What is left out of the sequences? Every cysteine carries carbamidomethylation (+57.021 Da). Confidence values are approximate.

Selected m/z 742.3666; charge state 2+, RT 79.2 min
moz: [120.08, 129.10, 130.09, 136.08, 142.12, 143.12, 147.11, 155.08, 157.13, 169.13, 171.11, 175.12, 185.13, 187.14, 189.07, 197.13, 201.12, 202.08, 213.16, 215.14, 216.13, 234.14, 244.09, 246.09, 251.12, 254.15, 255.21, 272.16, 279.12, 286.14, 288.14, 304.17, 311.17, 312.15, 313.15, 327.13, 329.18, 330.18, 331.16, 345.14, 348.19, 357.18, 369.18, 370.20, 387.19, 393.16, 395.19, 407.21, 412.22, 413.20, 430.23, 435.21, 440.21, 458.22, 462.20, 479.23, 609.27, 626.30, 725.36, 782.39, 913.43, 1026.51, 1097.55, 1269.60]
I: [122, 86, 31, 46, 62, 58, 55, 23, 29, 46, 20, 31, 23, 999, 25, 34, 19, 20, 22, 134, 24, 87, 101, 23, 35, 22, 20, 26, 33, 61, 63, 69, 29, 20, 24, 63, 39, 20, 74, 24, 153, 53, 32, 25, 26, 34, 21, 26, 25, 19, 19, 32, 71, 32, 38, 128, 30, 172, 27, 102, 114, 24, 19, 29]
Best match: TIGDAIMGVFMNSK
Reliability: firm, 99%
PTMs: none; Elemental formula: C64H106N16O20S2; Explained intensity: 85%; Bonds covered: 12 of 13; Protein's organism: Treponema denticola; Stretches of unproven order: T1-I2
Interpreted peaks:
| m/z | ion |
|---|---|
| 187.14 | a2+ |
| 626.30 | y5+ |
| 348.19 | y3+ |
| 215.14 | b2+ |
| 479.23 | y4+ |
| 120.08 | immonium F |
| 913.43 | y8+ |
| 782.39 | y7+ |
| 244.09 | internal GDA |
| 234.14 | y2+ |
| 129.10 | y1-H2O+ |
| 331.16 | y3-NH3+ |
| 440.21 | b5-H2O+ |
| 304.17 | internal GVF |
| 288.14 | internal MGV |
| 286.14 | internal IGD |
| 143.12 | internal IG-CO |
| 147.11 | y1+ |
| 357.18 | internal IGDA |
| 462.20 | y4-NH3+ |
| 251.12 | internal FM-CO |
| 393.16 | internal FMN |
| 197.13 | b2-H2O+ |
| 279.12 | internal FM |
| 435.21 | internal MGVF |
| 369.18 | b4-H2O+ |
| 458.22 | b5+ |
| 130.09 | y1-NH3+ |
| 609.27 | y5-NH3+ |
| 157.13 | internal AI-CO |
| 1269.60 | y12+ |
| 725.36 | y6+ |
| 272.16 | b3+ |
| 387.19 | b4+ |
| 189.07 | internal MG |
| 1026.51 | y9+ |
| 216.13 | y2-H2O+ |
| 246.09 | internal MN |
| 185.13 | internal AI |
| 254.15 | b3-H2O+ |
| 202.08 | internal NS |
| 171.11 | internal IG |
| 330.18 | y3-H2O+ |
| 430.23 | a5+ |
| 1097.55 | y10+ |

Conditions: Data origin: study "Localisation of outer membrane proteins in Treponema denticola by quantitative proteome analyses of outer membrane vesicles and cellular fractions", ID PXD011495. Material from Treponema denticola ATCC 35405 was analysed. Sample details: strain: ATCC 35405. Protease for the digest: trypsin. Instrument = Q Exactive.